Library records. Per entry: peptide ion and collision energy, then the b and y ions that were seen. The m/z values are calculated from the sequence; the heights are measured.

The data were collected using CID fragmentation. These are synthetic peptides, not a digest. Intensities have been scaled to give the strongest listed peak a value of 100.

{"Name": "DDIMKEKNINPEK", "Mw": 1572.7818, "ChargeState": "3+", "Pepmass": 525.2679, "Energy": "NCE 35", "ions": [[147.113, 0.2, "y1"], [187.108, 1.1, "y3^2+"], [231.061, 10.2, "b2"], [244.129, 2.6, "y4^2+"], [276.155, 1.3, "y2"], [302.144, 0.6, "b5^2+"], [344.145, 10.4, "b3"], [357.693, 2.7, "y6^2+"], [373.208, 17.2, "y3"], [421.740, 5.5, "y7^2+"], [430.713, 2.7, "b7^2+"], [475.186, 4.8, "b4"], [486.261, 8.0, "y8^2+"], [487.251, 80.9, "y4"], [544.276, 2.2, "b9^2+"], [550.309, 19.8, "y9^2+"], [600.335, 17.2, "y5"], [601.298, 11.1, "b10^2+"], [603.281, 1.9, "b5"], [615.829, 65.0, "y10^2+"], [649.824, 4.4, "b11^2+"], [672.371, 100.0, "y11^2+"], [714.345, 39.0, "b12^2+"], [714.378, 39.0, "y6"], [729.885, 5.1, "y12^2+"], [732.323, 3.4, "b6"], [842.473, 3.4, "y7"], [860.418, 5.8, "b7"], [971.516, 5.3, "y8"], [974.461, 0.5, "b8"], [1087.545, 0.7, "b9"], [1099.611, 0.6, "y9"], [1201.588, 0.8, "b10"], [1298.641, 0.1, "b11"]]}

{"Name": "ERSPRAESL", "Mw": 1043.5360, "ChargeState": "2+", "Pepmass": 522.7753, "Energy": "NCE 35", "ions": [[219.134, 6.0, "y2"], [235.622, 0.1, "b4^2+"], [286.151, 6.3, "b2"], [288.161, 0.9, "y5^2+"], [313.672, 9.5, "b5^2+"], [348.177, 0.8, "y3"], [349.191, 6.6, "b6^2+"], [373.183, 4.2, "b3"], [380.203, 0.3, "y7^2+"], [413.712, 23.6, "b7^2+"], [457.228, 23.7, "b8^2+"], [458.254, 100.0, "y8^2+"], [470.236, 2.2, "b4"], [575.315, 2.1, "y5"], [626.337, 1.5, "b5"], [672.367, 12.3, "y6"], [697.374, 0.2, "b6"], [759.400, 18.9, "y7"], [913.449, 0.1, "b8"], [915.501, 0.1, "y8"]]}

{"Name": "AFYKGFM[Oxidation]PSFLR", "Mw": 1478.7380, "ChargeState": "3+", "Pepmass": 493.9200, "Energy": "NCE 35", "ions": [[175.119, 0.4, "y1"], [219.113, 24.7, "b2"], [261.655, 0.2, "y4^2+"], [284.150, 0.1, "b5^2+"], [288.203, 1.5, "y2"], [310.182, 23.8, "y5^2+"], [357.684, 0.8, "b6^2+"], [382.176, 3.0, "b3"], [383.699, 4.1, "y6^2+"], [435.271, 8.5, "y3"], [457.234, 0.7, "y7^2+"], [485.744, 2.1, "y8^2+"], [510.271, 1.3, "b4"], [522.303, 3.2, "y4"], [523.244, 7.0, "b9^2+"], [549.792, 4.7, "y9^2+"], [567.293, 0.3, "b5"], [596.778, 0.4, "b10^2+"], [619.356, 89.1, "y5"], [631.324, 100.0, "y10^2+"], [653.320, 0.3, "b11^2+"], [704.858, 9.2, "y11^2+"], [714.361, 5.4, "b6"], [766.392, 0.4, "y6"], [861.396, 9.4, "b7"], [913.460, 0.1, "y7"], [970.482, 0.4, "y8"], [1045.481, 0.1, "b9"], [1098.576, 0.1, "y9"], [1192.550, 0.1, "b10"]]}

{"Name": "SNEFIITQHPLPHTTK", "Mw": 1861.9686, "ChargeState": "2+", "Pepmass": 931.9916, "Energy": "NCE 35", "ions": [[331.125, 7.5, "b3"], [349.208, 8.0, "y3"], [465.761, 0.5, "y8^2+"], [478.193, 15.2, "b4"], [486.267, 5.0, "y4"], [580.315, 1.5, "y10^2+"], [583.320, 79.1, "y5"], [584.293, 17.4, "b10^2+"], [591.277, 19.5, "b5"], [636.857, 7.1, "y11^2+"], [689.362, 1.6, "b12^2+"], [693.399, 6.4, "y12^2+"], [696.404, 13.2, "y6"], [704.361, 11.3, "b6"], [757.891, 7.7, "b13^2+"], [766.933, 24.0, "y13^2+"], [793.457, 100.0, "y7"], [805.409, 7.3, "b7"], [808.415, 14.0, "b14^2+"], [858.939, 11.0, "b15^2+"], [888.476, 2.0, "y15^2+"], [930.516, 0.1, "y8"], [933.468, 1.1, "b8"], [1058.574, 12.0, "y9"], [1070.526, 67.0, "b9"], [1159.622, 87.3, "y10"], [1167.579, 5.4, "b10"], [1272.706, 64.1, "y11"], [1280.663, 78.6, "b11"], [1377.716, 2.4, "b12"], [1385.790, 15.2, "y12"], [1514.775, 12.2, "b13"], [1532.858, 3.6, "y13"], [1615.823, 2.2, "b14"], [1661.901, 0.4, "y14"], [1716.870, 0.4, "b15"]]}

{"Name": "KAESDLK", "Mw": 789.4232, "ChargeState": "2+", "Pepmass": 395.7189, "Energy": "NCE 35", "ions": [[147.113, 5.9, "y1"], [200.139, 2.4, "b2"], [260.197, 100.0, "y2"], [266.124, 0.7, "b5^2+"], [296.153, 0.4, "y5^2+"], [322.666, 1.0, "b6^2+"], [329.182, 0.9, "b3"], [375.224, 2.9, "y3"], [462.256, 2.2, "y4"], [531.241, 90.5, "b5"], [591.298, 3.8, "y5"], [644.325, 4.6, "b6"], [662.336, 16.6, "y6"]]}

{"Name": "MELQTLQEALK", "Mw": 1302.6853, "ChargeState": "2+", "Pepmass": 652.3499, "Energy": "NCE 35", "ions": [[260.197, 9.4, "y2"], [261.090, 50.2, "b2"], [294.671, 0.5, "y5^2+"], [331.234, 9.0, "y3"], [351.213, 0.7, "y6^2+"], [374.174, 38.3, "b3"], [460.277, 28.1, "y4"], [502.233, 26.8, "b4"], [522.308, 53.7, "y9^2+"], [586.830, 10.2, "y10^2+"], [588.335, 57.8, "y5"], [603.281, 17.2, "b5"], [701.419, 41.3, "y6"], [716.365, 20.9, "b6"], [802.467, 100.0, "y7"], [844.423, 13.4, "b7"], [930.525, 66.2, "y8"], [973.466, 6.9, "b8"], [1043.609, 82.3, "y9"], [1044.503, 49.6, "b9"], [1157.587, 23.4, "b10"], [1172.652, 4.3, "y10"]]}

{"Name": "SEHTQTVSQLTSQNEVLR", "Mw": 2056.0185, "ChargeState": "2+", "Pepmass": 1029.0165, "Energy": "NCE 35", "ions": [[288.203, 0.6, "y2"], [354.141, 3.5, "b3"], [387.271, 3.8, "y3"], [455.188, 6.4, "b4"], [499.731, 0.2, "b9^2+"], [516.314, 3.6, "y4"], [530.293, 0.3, "y9^2+"], [556.273, 0.1, "b10^2+"], [583.247, 9.1, "b5"], [594.323, 0.3, "y10^2+"], [630.357, 14.0, "y5"], [637.839, 1.4, "y11^2+"], [650.312, 0.5, "b12^2+"], [684.295, 9.5, "b6"], [687.373, 0.1, "y12^2+"], [714.342, 0.1, "b13^2+"], [758.416, 11.4, "y6"], [771.363, 0.2, "b14^2+"], [783.363, 26.2, "b7"], [845.448, 44.0, "y7"], [852.450, 8.1, "y15^2+"], [870.395, 8.2, "b8"], [885.419, 0.2, "b16^2+"], [920.979, 54.4, "y16^2+"], [941.961, 0.2, "b17^2+"], [946.495, 50.6, "y8"], [985.500, 2.3, "y17^2+"], [998.454, 19.1, "b9"], [1059.579, 38.5, "y9"], [1111.538, 30.2, "b10"], [1187.638, 21.6, "y10"], [1212.585, 17.4, "b11"], [1274.670, 100.0, "y11"], [1299.618, 4.2, "b12"], [1373.738, 26.0, "y12"], [1427.676, 7.5, "b13"], [1474.786, 32.0, "y13"], [1541.719, 2.9, "b14"], [1602.845, 14.2, "y14"], [1670.762, 5.0, "b15"], [1703.892, 12.7, "y15"], [1769.830, 5.2, "b16"], [1840.951, 0.1, "y16"], [1882.914, 9.7, "b17"]]}

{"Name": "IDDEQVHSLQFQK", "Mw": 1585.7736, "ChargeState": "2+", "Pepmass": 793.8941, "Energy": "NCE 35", "ions": [[229.118, 0.4, "b2"], [275.171, 2.8, "y2"], [344.145, 4.6, "b3"], [375.711, 0.1, "y6^2+"], [419.190, 0.2, "b7^2+"], [422.240, 16.6, "y3"], [444.240, 2.3, "y7^2+"], [462.707, 0.3, "b8^2+"], [473.188, 5.0, "b4"], [519.249, 0.5, "b9^2+"], [550.298, 15.5, "y4"], [557.804, 3.6, "y9^2+"], [583.278, 4.0, "b10^2+"], [601.246, 8.6, "b5"], [622.325, 13.8, "y10^2+"], [656.812, 3.4, "b11^2+"], [663.382, 15.9, "y5"], [700.315, 12.3, "b6"], [720.841, 2.5, "b12^2+"], [750.414, 60.6, "y6"], [837.374, 31.5, "b7"], [887.473, 100.0, "y7"], [924.406, 12.5, "b8"], [986.542, 33.3, "y8"], [1037.490, 15.0, "b9"], [1114.600, 9.5, "y9"], [1165.548, 27.8, "b10"], [1243.643, 1.5, "y10"], [1312.617, 15.3, "b11"], [1358.670, 1.7, "y11"], [1440.675, 13.8, "b12"], [1473.697, 0.5, "y12"]]}

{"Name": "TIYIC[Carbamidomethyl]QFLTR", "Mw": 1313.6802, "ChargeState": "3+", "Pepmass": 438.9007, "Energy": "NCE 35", "ions": [[175.119, 2.6, "y1"], [195.129, 1.4, "y3^2+"], [215.139, 39.3, "b2"], [268.663, 2.7, "y4^2+"], [276.167, 3.4, "y2"], [332.692, 5.4, "y5^2+"], [378.202, 6.4, "b3"], [389.251, 56.3, "y3"], [412.708, 11.2, "y6^2+"], [469.250, 4.7, "y7^2+"], [491.286, 8.7, "b4"], [536.319, 32.4, "y4"], [550.781, 100.0, "y8^2+"], [607.324, 2.0, "y9^2+"], [651.317, 10.1, "b5"], [664.378, 3.8, "y5"], [779.376, 22.4, "b6"], [824.408, 0.5, "y6"], [926.444, 0.9, "b7"]]}